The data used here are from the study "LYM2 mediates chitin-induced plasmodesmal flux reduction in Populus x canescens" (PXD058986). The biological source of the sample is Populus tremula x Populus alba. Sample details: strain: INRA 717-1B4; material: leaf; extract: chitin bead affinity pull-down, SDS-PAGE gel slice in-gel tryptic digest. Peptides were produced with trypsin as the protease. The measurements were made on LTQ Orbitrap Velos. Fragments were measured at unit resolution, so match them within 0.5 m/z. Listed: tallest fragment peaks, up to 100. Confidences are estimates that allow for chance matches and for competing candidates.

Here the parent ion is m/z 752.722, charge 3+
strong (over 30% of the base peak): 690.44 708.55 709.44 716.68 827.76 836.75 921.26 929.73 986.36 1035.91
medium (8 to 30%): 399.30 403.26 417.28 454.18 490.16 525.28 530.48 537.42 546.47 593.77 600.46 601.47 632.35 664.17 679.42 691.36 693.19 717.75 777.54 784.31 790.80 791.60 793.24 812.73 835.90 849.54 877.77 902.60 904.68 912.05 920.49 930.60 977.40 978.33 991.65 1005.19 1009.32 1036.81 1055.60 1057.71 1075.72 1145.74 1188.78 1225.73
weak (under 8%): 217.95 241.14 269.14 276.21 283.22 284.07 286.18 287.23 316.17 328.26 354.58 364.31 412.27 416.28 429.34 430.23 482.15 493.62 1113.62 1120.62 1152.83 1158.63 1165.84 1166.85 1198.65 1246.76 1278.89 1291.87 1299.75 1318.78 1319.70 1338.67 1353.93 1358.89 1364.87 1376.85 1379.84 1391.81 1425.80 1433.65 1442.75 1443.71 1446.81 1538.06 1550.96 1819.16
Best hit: SVVLWSIQDHITSSATDPATK (confidence 99%)
Mods: none
Chemical formula: C99H158N26O34
Calculated mass: 2255.1434 Da
Explained intensity: 43%
Bond coverage: 13 of 20
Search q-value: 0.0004
Measured neutral mass: 2255.144 Da
Explained peaks: 286.18 b3; 399.30 b4; 416.28 y4; 490.16 y10++; 537.42 y11-H2O++; 546.47 y11++; 632.35 y6; 690.44 b12++; 777.54 b14++; 793.24 y15++; 812.73 b15++; 827.76 y16-H2O++ or y16-NH3++; 836.75 y16++; 912.05 b17-H2O++; 921.26 b17++; 929.73 y17++; 978.33 y10; 986.36 y18++; 1005.19 b19++; 1035.91 y19++; 1055.60 b20++; 1379.84 b12